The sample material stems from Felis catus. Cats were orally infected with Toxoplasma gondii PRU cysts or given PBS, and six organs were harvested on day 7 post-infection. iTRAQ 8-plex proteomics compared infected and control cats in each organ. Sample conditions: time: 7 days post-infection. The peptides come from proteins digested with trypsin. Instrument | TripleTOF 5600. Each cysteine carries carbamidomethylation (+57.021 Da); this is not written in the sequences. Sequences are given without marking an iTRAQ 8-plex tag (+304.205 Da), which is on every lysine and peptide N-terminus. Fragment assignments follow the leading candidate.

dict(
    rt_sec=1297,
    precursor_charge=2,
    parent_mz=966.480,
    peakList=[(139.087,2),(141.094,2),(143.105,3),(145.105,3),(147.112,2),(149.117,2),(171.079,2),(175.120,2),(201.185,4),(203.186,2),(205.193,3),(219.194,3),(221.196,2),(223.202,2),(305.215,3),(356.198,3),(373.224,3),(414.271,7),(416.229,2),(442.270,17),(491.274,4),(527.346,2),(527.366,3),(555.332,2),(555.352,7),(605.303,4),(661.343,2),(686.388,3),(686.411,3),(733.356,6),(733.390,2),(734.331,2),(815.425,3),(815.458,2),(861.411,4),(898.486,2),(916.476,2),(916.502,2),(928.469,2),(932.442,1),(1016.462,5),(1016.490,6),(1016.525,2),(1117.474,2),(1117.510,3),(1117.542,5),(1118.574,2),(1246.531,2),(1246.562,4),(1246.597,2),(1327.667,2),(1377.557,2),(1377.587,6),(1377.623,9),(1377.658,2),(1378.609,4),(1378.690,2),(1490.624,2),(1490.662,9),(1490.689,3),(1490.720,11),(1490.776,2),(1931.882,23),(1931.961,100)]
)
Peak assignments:
- y(1), 175.120
- y(3), 373.224
- y(5), 605.303
- y(9), 1016.490
- y(10), 1117.542
- y(11), 1246.562
- y(12), 1377.623
- y(13), 1490.689
- b(1), 442.270
- b(2), 555.352
- b(3), 686.388
- b(4), 815.425
- b(5), 916.476
- b(9), 1327.667
- y(3)-NH3, 356.198
- b(5)-H2O, 898.486
- a(1), 414.271
- a(2), 527.366
- precursor, 1931.961
Proposed peptide: HLMETPANEMTPTR (99%)
Molecular formula: C74[13C]7H134N23[15N]O26S2
Calculated mass: 1930.9548 Da
Cleavages seen: 8 of 13
Observed mass: 1930.945 Da